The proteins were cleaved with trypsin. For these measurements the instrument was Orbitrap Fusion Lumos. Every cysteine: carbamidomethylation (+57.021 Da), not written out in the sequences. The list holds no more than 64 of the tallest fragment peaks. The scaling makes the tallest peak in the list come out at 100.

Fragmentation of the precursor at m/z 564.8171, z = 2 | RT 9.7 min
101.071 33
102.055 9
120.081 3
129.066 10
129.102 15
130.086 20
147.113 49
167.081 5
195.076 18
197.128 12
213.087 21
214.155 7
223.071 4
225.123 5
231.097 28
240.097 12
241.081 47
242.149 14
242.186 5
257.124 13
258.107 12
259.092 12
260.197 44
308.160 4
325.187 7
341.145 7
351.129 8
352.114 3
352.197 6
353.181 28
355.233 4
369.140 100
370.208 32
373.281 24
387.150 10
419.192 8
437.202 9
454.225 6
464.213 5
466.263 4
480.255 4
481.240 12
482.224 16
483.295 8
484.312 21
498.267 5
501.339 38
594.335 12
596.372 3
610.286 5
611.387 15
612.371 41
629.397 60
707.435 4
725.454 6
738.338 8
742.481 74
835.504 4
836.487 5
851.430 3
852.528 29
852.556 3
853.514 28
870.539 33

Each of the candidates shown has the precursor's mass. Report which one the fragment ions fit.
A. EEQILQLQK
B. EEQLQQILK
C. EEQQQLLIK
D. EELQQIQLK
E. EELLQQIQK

Answer: B
Matched b and y ion counts: 6 for A, 9 for B, 7 for C, 6 for D and 3 for E.

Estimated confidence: 0.99
Peak annotations: 147.113 y1, 260.197 y2, 373.281 y3, 501.339 y4, 629.397 y5, 742.481 y6, 870.539 y7, 259.092 b2, 387.150 b3, 129.102 y1-H2O, 130.086 y1-NH3, 242.186 y2-H2O, 484.312 y4-NH3, 612.371 y5-NH3, 725.454 y6-NH3, 853.514 y7-NH3, 241.081 b2-H2O, 369.140 b3-H2O, 482.224 b4-H2O, 610.286 b5-H2O, 738.338 b6-H2O, 851.430 b7-H2O, 102.055 a1, 231.097 a2, 214.155 QL-CO internal, 240.097 EQ-H2O internal, 242.149 QL internal, 257.124 QQ internal, 258.107 EQ internal, 355.233 QIL internal, 370.208 QLQ internal, 483.295 LQQI internal, 498.267 QLQQ internal, 101.071 Q immonium